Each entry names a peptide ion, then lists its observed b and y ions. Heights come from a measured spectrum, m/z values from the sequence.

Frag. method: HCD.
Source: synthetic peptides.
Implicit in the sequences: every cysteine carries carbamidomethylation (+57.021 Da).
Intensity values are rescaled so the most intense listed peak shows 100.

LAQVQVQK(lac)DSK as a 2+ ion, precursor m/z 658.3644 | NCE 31
147.113 19 y1
185.128 46 b2
234.145 31 y2
313.187 100 b3
349.172 23 y3
412.255 11 b4
502.275 3 y8++
540.314 10 b5
541.796 2 b9++
549.288 40 y4
566.304 5 y9++
585.312 3 b10++
639.382 4 b6
677.346 56 y5
767.441 1 b7
776.415 68 y6
904.473 84 y7
1003.542 89 y8
1131.600 9 y9
1169.616 1 b10
1202.638 8 y10

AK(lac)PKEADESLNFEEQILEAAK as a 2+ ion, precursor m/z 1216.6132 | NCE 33
147.113 56 y1
218.150 57 y2
289.187 93 y3
418.230 74 y4
531.314 100 y5
644.398 41 y6
772.456 36 y7
901.499 61 y8
1177.610 39 y10
1291.653 43 y11
1404.737 39 y12
1935.918 46 y17

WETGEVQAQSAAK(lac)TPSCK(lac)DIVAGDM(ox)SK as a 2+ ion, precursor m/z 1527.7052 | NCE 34
316.129 17 b2
553.229 41 y5
603.241 23 b5
624.266 100 y6
702.309 30 b6
723.334 62 y7
830.368 24 b7
836.418 29 y8
901.405 23 b8
951.445 21 y9

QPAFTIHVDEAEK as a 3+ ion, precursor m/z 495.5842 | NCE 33
147.113 48 y1
226.119 5 b2
276.155 13 y2
347.193 16 y3
414.198 100 y7++
470.740 12 y8++
476.235 20 y4
521.264 29 y9++
591.262 43 y5
594.798 20 y10++
630.317 24 y11++
690.330 66 y6
827.389 73 y7
940.473 14 y8
1041.521 11 y9

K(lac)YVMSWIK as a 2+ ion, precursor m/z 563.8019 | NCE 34
147.113 81 y1
260.197 37 y2
364.187 39 b2
446.276 15 y3
463.255 27 b3
533.308 27 y4
664.349 36 y5
763.417 100 y6
926.480 37 y7

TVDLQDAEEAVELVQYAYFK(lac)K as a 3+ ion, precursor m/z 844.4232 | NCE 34
147.113 30 y1
201.123 49 b2
316.150 49 b3
329.184 7 y4++
347.229 100 y2
429.234 13 b4
494.297 87 y3
557.293 15 b5
657.361 81 y4
672.320 12 b6
728.398 67 y5
730.395 6 y11++
743.357 15 b7
891.461 90 y6
1001.442 29 b9
1019.520 62 y7
1072.479 54 b10
1118.588 45 y8
1171.548 17 b11
1231.672 17 y9
1300.590 16 b12
1360.715 18 y10
1459.783 7 y11
1530.820 6 y12

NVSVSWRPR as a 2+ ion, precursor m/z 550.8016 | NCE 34
175.119 100 y1
214.119 60 b2
272.172 40 y2
301.151 11 b3
307.680 8 y4++
351.196 11 y5++
400.219 4 b4
400.730 5 y6++
415.219 5 b7++
428.273 8 y3
444.246 23 y7++
493.780 18 y8++
614.352 22 y4
701.384 36 y5
800.453 16 y6
829.432 13 b7
887.485 79 y7
926.484 10 b8

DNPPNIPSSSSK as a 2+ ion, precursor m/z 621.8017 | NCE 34
147.113 24 y1
230.077 22 b2
234.145 7 y2
321.177 3 y3
327.130 2 b3
408.209 2 y4
424.183 2 b4
458.740 18 y9++
495.241 2 y5
507.267 100 y10++
592.294 52 y6
651.310 2 b6
705.378 7 y7
819.421 8 y8
916.473 31 y9
1013.526 11 y10

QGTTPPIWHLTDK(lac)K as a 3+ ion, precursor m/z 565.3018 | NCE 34
147.113 22 y1
186.087 5 b2
287.135 4 b3
347.229 77 y2
407.227 14 y6++
462.256 9 y3
500.267 12 y7++
556.809 7 y8++
563.304 27 y4
605.335 39 y9++
653.861 100 y10++
676.388 36 y5
704.385 5 y11++
783.420 3 y13++
813.446 32 y6
999.526 31 y7
1112.610 8 y8
1209.663 20 y9
1306.715 6 y10

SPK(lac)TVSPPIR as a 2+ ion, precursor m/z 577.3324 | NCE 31
175.119 18 y1
185.092 19 b2
288.203 3 y2
385.208 49 b3
385.256 5 y3
433.735 1 b8++
482.309 50 y4
485.290 6 y8++
486.256 15 b4
533.816 51 y9++
569.341 72 y5
585.324 5 b5
668.409 60 y6
672.356 3 b6
769.409 1 b7
769.457 100 y7
969.573 29 y8
979.546 2 b9
1066.625 2 y9

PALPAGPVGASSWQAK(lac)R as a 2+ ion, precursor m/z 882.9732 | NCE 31
169.097 100 b2
175.119 21 y1
282.181 36 b3
375.235 6 y2
379.234 6 b4
446.272 7 y3
450.271 7 b5
507.293 7 b6
574.331 6 y4
629.831 6 y11++
658.341 10 y12++
703.414 3 b8
742.386 63 y14++
760.410 6 y5
798.928 18 y15++
831.472 2 b10
834.447 1 y16++
847.442 15 y6
934.474 13 y7
1005.511 10 y8
1062.533 25 y9
1161.601 5 y10
1191.616 1 b13
1258.654 28 y11
1315.675 22 y12
1319.674 1 b14
1386.712 10 y13
1390.711 1 b15
1483.765 42 y14
1667.886 1 y16